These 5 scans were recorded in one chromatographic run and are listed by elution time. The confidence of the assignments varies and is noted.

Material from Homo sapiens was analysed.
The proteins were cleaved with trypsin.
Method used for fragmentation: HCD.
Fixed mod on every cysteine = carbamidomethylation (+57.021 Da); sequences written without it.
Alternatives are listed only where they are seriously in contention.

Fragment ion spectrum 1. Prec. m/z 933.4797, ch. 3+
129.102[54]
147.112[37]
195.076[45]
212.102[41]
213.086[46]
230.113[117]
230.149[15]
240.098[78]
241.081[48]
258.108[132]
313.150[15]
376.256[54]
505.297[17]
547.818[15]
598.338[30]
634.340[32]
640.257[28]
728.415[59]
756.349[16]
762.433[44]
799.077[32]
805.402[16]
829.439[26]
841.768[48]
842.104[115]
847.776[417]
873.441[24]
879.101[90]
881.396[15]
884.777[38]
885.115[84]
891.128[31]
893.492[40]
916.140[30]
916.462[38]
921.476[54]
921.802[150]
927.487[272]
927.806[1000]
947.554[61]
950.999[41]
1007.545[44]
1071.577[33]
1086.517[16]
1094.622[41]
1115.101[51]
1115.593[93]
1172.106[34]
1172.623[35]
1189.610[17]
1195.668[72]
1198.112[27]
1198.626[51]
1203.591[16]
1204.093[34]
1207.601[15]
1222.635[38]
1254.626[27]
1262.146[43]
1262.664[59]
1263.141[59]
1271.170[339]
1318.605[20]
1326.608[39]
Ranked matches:
1) QEPTNSQIDKSDFITFGKKEETKK 0.99
Order taken from the database: Q1-E2, S11-D12, F13-I14, G17-K18, T22-K23
Peaks accounted for: y1-H2O at 129.102, y1 at 147.112, a2 at 230.113, int. TK at 230.149, b2-H2O at 240.098, b2-NH3 at 241.081, b2 at 258.108, int. PTN at 313.150, y3 at 376.256, y4 at 505.297, y9^2+ at 547.818, y10^2+ at 598.338, y5 at 634.340, b6-NH3 at 640.257, y12^2+ at 728.415, y6 at 762.433, y14^2+ at 829.439, y22^3+ at 847.776, b8-NH3 at 881.396, y15^2+ at 893.492, prec-NH3^3+ at 927.806, y8 at 947.554, y16^2+ at 950.999, y17^2+ at 1007.545, y18^2+ at 1071.577, y9 at 1094.622, y19^2+ at 1115.101, y19^2+ isotope at 1115.593, y20^2+ at 1172.106, y10 at 1195.668, y21^2+ at 1222.635, y22-H2O^2+ at 1262.146, y22^2+ at 1271.170

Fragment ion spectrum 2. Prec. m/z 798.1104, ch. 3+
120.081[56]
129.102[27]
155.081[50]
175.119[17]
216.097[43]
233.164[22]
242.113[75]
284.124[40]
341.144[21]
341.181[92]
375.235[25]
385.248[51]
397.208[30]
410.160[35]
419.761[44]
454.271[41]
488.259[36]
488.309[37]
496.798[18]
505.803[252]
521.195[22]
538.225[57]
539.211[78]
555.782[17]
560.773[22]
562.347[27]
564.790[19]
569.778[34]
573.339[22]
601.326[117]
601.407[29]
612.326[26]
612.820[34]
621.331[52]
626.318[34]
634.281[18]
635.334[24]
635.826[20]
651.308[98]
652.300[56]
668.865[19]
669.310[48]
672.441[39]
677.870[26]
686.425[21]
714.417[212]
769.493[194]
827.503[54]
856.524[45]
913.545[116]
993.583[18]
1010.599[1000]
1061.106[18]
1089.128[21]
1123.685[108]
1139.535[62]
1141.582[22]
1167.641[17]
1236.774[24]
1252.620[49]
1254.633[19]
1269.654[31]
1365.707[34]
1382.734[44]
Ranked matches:
1) QSGPGELPDKFIIPGSPAIISIR 0.99
Order taken from the database: Q1-S2, G3-L7, P8-F11, S21-I22
Peaks accounted for: imm F at 120.081, int. GP at 155.081, y1 at 175.119, b2 at 216.097, int. SGP at 242.113, int. PGE at 284.124, int. GPGE at 341.144, int. PDK at 341.181, y3 at 375.235, y7^2+ at 385.248, int. PGEL at 397.208, y8-H2O^2+ at 419.761, y10-H2O^2+ at 496.798, y10^2+ at 505.803, b6-H2O at 538.225, b6-NH3 at 539.211, y11^2+ at 562.347, b11-H2O^2+ at 569.778, y5 at 601.407, b12-H2O^2+ at 626.318, b12^2+ at 635.334, b7-H2O at 651.308, b7-NH3 at 652.300, b7 at 669.310, y6 at 672.441, int. PDKFII at 714.417, y7 at 769.493, y8 at 856.524, y9 at 913.545, y10-NH3 at 993.583, y10 at 1010.599, y21^2+ at 1089.128, y11 at 1123.685, b11-NH3 at 1139.535, y12 at 1236.774, b12-NH3 at 1252.620, b12 at 1269.654, b13-NH3 at 1365.707, b13 at 1382.734

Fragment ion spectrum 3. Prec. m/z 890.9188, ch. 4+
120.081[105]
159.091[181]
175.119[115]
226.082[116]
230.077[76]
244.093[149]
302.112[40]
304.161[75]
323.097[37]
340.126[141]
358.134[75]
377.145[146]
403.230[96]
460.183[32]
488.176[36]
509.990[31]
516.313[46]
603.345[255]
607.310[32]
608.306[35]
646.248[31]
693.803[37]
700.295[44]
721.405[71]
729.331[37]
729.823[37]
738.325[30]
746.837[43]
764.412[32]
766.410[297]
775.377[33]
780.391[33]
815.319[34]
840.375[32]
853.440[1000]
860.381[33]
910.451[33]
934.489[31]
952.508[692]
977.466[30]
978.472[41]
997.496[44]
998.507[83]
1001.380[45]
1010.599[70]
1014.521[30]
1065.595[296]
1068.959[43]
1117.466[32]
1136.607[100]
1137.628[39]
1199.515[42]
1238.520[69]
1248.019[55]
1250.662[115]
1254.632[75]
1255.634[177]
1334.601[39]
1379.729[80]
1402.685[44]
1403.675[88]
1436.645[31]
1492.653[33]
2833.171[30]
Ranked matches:
1) ENNPPGCHIFTVSARDADAQ(deam)ENALVSYSLVER 0.45
2) ENNPPGCHIFTVSARDADAQENALVSYSLVER via the M+1 peak 0.40
3) other 0.15
A deamidated peptide is hard to tell from a heavier isotope of the unmodified one.
Peaks accounted for, assuming the first: imm F at 120.081, y1 at 175.119, b2-H2O at 226.082, b2 at 244.093, y2 at 304.161, b3-H2O at 340.126, b3 at 358.134, y3 at 403.230, y4 at 516.313, y5 at 603.345, y6 at 766.410, y7 at 853.440, y8 at 952.508, y9 at 1065.595, y11 at 1250.662
Another precursor seems to contribute: NDFM(ox)GSLSFGVSELMK [z=2] - b2 at 230.077, b3 at 377.145, y5 at 607.310, y9 at 997.496, y12 at 1254.632

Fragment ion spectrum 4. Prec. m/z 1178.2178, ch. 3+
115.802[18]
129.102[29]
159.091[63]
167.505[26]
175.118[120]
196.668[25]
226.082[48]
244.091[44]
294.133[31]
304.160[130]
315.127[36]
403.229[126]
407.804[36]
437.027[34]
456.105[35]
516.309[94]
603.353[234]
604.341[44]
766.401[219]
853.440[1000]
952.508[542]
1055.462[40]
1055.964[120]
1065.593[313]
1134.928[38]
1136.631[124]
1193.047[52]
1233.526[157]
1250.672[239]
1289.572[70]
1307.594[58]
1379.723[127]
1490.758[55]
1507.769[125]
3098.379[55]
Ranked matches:
1) ENNPPGCHIFTVSAQDADAQENALVSYSLVER via the M+1 peak 0.50
2) ENN(deam)PPGCHIFTVSAQDADAQENALVSYSLVER 0.30
3) ENNPPGCHIFTVSAQ(deam)DADAQENALVSYSLVER 0.10
Species: Homo sapiens
Peaks accounted for, assuming the first: y1 at 175.118, b2-H2O at 226.082, b2 at 244.091, y2 at 304.160, int. AQD at 315.127, y3 at 403.229, y4 at 516.309, y5 at 603.353, y6 at 766.401, y7 at 853.440, y8 at 952.508, y9 at 1065.593, y10 at 1136.631, y11 at 1250.672, y12 at 1379.723, y13-NH3 at 1490.758, y13 at 1507.769

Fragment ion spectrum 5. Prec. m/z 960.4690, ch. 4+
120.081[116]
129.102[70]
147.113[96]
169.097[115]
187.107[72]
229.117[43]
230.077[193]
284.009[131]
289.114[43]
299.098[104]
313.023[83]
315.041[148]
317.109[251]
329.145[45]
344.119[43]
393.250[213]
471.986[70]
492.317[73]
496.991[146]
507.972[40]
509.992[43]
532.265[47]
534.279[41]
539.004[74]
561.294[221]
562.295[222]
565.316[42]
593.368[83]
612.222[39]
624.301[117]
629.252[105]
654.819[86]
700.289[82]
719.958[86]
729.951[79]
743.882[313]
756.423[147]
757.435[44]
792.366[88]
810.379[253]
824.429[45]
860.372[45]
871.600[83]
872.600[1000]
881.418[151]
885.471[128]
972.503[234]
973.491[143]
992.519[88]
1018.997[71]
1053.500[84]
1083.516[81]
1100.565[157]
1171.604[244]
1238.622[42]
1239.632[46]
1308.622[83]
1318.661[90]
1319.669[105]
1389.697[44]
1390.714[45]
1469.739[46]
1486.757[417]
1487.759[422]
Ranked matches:
1) DGGSPPLWATASVSVEVADVNDNAPAFAQSEYTVFVK 0.99
Species: Homo sapiens
Order taken from the database: D1-G3, P5-L7, T10-A11, S12-A24, F35-V36
Peaks accounted for: imm F at 120.081, y1-H2O at 129.102, y1 at 147.113, int. AP at 169.097, int. SV at 187.107, int. VE at 229.117, b3 at 230.077, a4 at 289.114, b4-H2O at 299.098, b4 at 317.109, int. DVN at 329.145, int. NDN at 344.119, y3 at 393.250, y4 at 492.317, int. PPLWA at 565.316, y5 at 593.368, b7 at 624.301, y13^2+ at 743.882, y6 at 756.423, b8-H2O at 792.366, b8 at 810.379, b9 at 881.418, y7 at 885.471, y8 at 972.503, b11 at 1053.500, y9 at 1100.565, y10 at 1171.604, b14-H2O at 1308.622, y11 at 1318.661, y11 isotope at 1319.669, y12 at 1389.697, y13-NH3 at 1469.739, y13 at 1486.757, y13 isotope at 1487.759